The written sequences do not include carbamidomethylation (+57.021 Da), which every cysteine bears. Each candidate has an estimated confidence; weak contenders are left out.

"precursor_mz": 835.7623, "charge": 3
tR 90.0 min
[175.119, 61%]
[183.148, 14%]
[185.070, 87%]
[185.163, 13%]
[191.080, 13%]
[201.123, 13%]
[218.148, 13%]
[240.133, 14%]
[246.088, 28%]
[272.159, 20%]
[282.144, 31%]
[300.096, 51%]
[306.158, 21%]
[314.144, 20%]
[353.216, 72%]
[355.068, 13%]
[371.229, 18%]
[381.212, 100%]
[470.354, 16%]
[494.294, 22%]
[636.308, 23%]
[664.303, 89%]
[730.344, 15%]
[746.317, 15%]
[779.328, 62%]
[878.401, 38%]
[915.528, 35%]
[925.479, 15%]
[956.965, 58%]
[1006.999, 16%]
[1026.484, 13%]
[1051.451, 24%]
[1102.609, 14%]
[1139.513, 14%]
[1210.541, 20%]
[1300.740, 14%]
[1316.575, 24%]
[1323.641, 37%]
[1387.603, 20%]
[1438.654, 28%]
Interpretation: (-17.03)-QVAVLVPTTLLAHQHYDNFAER
How sure: 90%
Chemical formula: C114H173N31O33
Monoisotopic mass: 2504.2812 Da
Mass error: -6.4 ppm
Bond coverage: 9 of 21
Assigned peaks: {"381.212": "b4", "353.216": "a4", "175.119": "y1", "956.965": "y16^2+", "282.144": "b3", "1316.575": "y10", "1051.451": "y8", "636.308": "y5", "494.294": "b5", "1387.603": "y11"}

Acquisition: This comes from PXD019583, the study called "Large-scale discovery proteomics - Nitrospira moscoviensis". Derived from Nitrospira moscoviensis. The sample: run type: fraction series; strain: M-1; genome: NZ_CP011801.1; material: cells; medium: NOB mineral salts medium with nitrite; setting: membrane bioreactor, steady state; extract: soluble protein fraction, high pH reversed-phase fractionated; fraction: high pH fraction 6. Digested with trypsin. Instrument: Q Exactive.